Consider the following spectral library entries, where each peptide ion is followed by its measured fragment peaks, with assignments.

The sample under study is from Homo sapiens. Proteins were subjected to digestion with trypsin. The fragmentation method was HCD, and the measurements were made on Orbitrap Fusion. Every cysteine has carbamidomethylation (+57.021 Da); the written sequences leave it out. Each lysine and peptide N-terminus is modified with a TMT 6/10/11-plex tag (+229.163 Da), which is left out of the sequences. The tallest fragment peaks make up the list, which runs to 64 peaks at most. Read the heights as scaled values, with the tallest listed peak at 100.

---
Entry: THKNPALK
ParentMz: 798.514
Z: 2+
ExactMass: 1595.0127
ms2:
  149.522: 4
  149.528: 7
  149.534: 10
  149.541: 10
  149.547: 33
  149.554: 13
  149.561: 13
  149.567: 8
  149.573: 4
  149.585: 4
  158.136: 4
  159.133: 4
  173.459: 22
  175.156: 3
  176.159: 7
  230.170: 44  # cleaved tag
  248.180: 10
  287.191: 4
  331.218: 9  # b1
  362.205: 4
  376.276: 29  # y1
  390.201: 5
  468.276: 6  # b2
  470.290: 4  # b4++
  489.359: 10  # y2
  554.337: 8  # b6++
  560.396: 4  # y3
  564.882: 4  # y6++
  602.280: 6
  610.880: 6  # b7++
  611.384: 7  # b7++ isotope
  633.409: 19  # y7++
  657.450: 38  # y4
  683.931: 4
  719.453: 10
  719.951: 22
  767.498: 5
  767.997: 7
  771.494: 22  # y5
  776.501: 9
  777.003: 12
  779.074: 3
  781.448: 3
  782.451: 7
  789.511: 17  # precursor-H2O++
  790.010: 24  # precursor-H2O++ isotope
  825.535: 19  # b3
  911.584: 4  # a4
  939.580: 34  # b4
  1107.672: 9  # b6
  1128.755: 12  # y6
  1192.753: 4  # a7
  1208.574: 9
  1220.752: 18  # b7
  1238.761: 4
  1265.817: 9  # y7
  1281.761: 3
  1366.863: 18
  1420.877: 7
  1421.887: 10
  1437.894: 44
  1438.896: 100
  1440.660: 5
  1442.665: 4
Probability correct: 0.99

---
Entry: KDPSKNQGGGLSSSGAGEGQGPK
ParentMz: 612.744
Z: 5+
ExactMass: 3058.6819
ms2:
  102.055: 10  # immonium E
  169.060: 7  # GE-H2O internal
  173.457: 16
  186.087: 17  # QG internal
  187.071: 18  # GE internal
  230.170: 16  # cleaved tag
  237.168: 34  # y2++
  244.093: 8  # GEG internal
  248.180: 8
  265.678: 9  # y3++
  320.703: 6
  340.699: 7
  349.705: 5  # y5-NH3++
  351.229: 6
  351.731: 77  # b2++
  355.070: 5
  357.067: 9
  376.275: 36  # y1
  473.328: 71  # y2
  530.350: 100  # y3
  552.992: 10  # b10+++
  579.304: 5
  580.321: 25
  581.691: 5
  590.688: 24  # b11+++
  601.081: 6
  601.334: 8
  609.143: 7  # precursor-H2O^5
  609.325: 15
  609.568: 5
  619.698: 18  # b12+++
  641.383: 8  # y4-NH3
  642.704: 10
  643.384: 7
  647.849: 6
  648.709: 6  # b13+++
  649.043: 13  # b13+++ isotope
  654.386: 8
  658.407: 9  # y4
  668.389: 6
  671.717: 18
  677.719: 14  # b14+++
  684.721: 7
  690.723: 26
  696.392: 7
  696.727: 76  # b15+++
  702.454: 9  # b2
  708.731: 5
  711.075: 12
  715.430: 18  # y5
  720.406: 37  # b16+++
  733.743: 7
  739.078: 8
  739.413: 42  # b17+++
  765.392: 5
  765.724: 9
  782.427: 18  # b18+++
  801.104: 5
  801.431: 9  # b19+++
  828.986: 5  # b10++
  840.002: 6
  885.531: 9  # b11++
  929.043: 8  # b12++
  1044.589: 11  # b15++
Probability correct: 0.99

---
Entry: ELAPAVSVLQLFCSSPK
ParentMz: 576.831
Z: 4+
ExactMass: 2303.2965
ms2:
  120.081: 17  # immonium F
  133.043: 8  # immonium C(cam)
  159.113: 3  # VS-CO internal
  165.102: 3
  169.098: 4  # AP internal
  173.457: 26
  187.108: 5  # VS internal
  214.155: 3  # LQ-CO internal
  230.170: 7  # cleaved tag
  233.165: 3
  237.168: 22  # y2++
  242.150: 17  # LQ internal
  248.181: 6
  268.166: 2  # PAV internal
  280.684: 2  # y3++
  308.107: 3  # FC internal
  320.697: 7
  337.187: 8
  341.218: 2  # VLQ internal
  355.234: 7  # LQL internal
  356.216: 5
  359.213: 4  # b1
  376.275: 20  # y1
  389.219: 4  # QLF internal
  404.215: 3  # y5++
  405.749: 7
  407.226: 2
  428.251: 4  # SVLQ internal
  440.260: 26
  449.266: 9
  472.297: 9  # b2
  472.329: 3
  473.295: 2
  473.328: 100  # y2
  489.794: 21
  498.798: 6
  541.335: 2
  542.337: 3
  543.333: 55  # b3
  555.342: 7
  560.361: 17  # y3
  589.319: 3  # y8-H2O++
  610.330: 6
  611.373: 4
  640.391: 2  # b4
  647.393: 27  # y4
  666.875: 2
  675.916: 3
  676.417: 3
  683.430: 4  # a5
  710.423: 3
  711.424: 56  # b5
  725.363: 2
  807.423: 21  # y5
  810.492: 17  # b6
  879.514: 32  # b7-H2O
  883.475: 3
  897.525: 17  # b7
  954.492: 17  # y6
  978.580: 3  # b8-H2O
  996.590: 10  # b8
  1067.574: 6  # y7
  1109.676: 5  # b9
  1929.223: 3
Probability correct: 0.99

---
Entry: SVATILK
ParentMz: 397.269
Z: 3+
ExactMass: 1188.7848
ms2:
  110.071: 1
  120.081: 6
  173.149: 1
  173.454: 4
  173.464: 3
  176.160: 1
  179.048: 1
  187.144: 4
  199.181: 2
  230.170: 21  # cleaved tag
  236.666: 1
  237.168: 19
  248.181: 1
  271.679: 1
  285.676: 1
  289.206: 1  # a1
  294.189: 2
  314.223: 1
  316.218: 1
  317.202: 11  # b1
  328.220: 4  # TIL internal
  329.238: 1
  330.270: 1
  331.253: 2
  343.209: 1
  344.213: 12
  359.248: 2  # y1-NH3
  375.272: 4
  376.275: 100  # y1
  386.260: 2
  388.275: 7  # a2
  416.270: 23  # b2
  433.296: 1
  459.312: 5  # a3
  463.286: 4
  472.325: 3
  473.328: 46
  486.307: 1
  487.307: 44  # b3
  488.356: 3
  489.359: 64  # y2
  491.281: 14
  506.316: 2
  508.309: 1
  534.324: 5
  544.328: 10
  544.366: 1
  560.361: 9  # a4
  570.345: 31  # b4-H2O
  587.353: 2
  588.355: 48  # b4
  589.279: 2
  602.445: 5  # y3
  605.305: 4
  606.308: 75
  655.435: 1
  673.443: 3  # a5
  683.428: 5  # b5-H2O
  691.398: 1
  701.439: 5  # b5
  719.391: 1
Probability correct: 0.98

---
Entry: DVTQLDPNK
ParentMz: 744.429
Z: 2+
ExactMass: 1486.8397
ms2:
  110.071: 6
  136.076: 7
  173.455: 9
  175.119: 7
  188.160: 3
  230.170: 40  # cleaved tag
  248.181: 24
  273.212: 3
  343.254: 6
  344.214: 3
  345.197: 17  # b1
  376.275: 25  # y1
  416.271: 6  # a2
  436.799: 3
  444.266: 11  # b2
  504.333: 6
  545.312: 8  # b3
  572.369: 3
  574.828: 3
  586.372: 4
  587.372: 100  # y3
  589.299: 5
  645.378: 5  # a4
  655.360: 9  # b4-H2O
  673.373: 15  # b4
  688.366: 5
  691.378: 3
  702.399: 10  # y4
  711.842: 12
  712.859: 4
  719.426: 6
  735.426: 6  # precursor-H2O++
  735.919: 12  # precursor-NH3++
  739.417: 3
  758.462: 3  # a5
  786.459: 11  # b5
  802.412: 3
  803.416: 3
  815.484: 6  # y5
  883.485: 3
  900.486: 3
  901.484: 87  # b6
  914.516: 4
  915.523: 5
  916.526: 6
  943.539: 5  # y6
  997.518: 5
  1028.568: 3
  1036.555: 7
  1038.063: 11
  1044.591: 9  # y7
  1079.479: 3
  1112.583: 3  # b8
  1118.513: 4
  1130.595: 3
  1143.656: 4  # y8
  1144.648: 4
  1258.682: 4
  1316.723: 3
  1328.747: 4
  1329.724: 10
  1330.726: 14
  1332.731: 14
  1333.729: 16
Probability correct: 0.99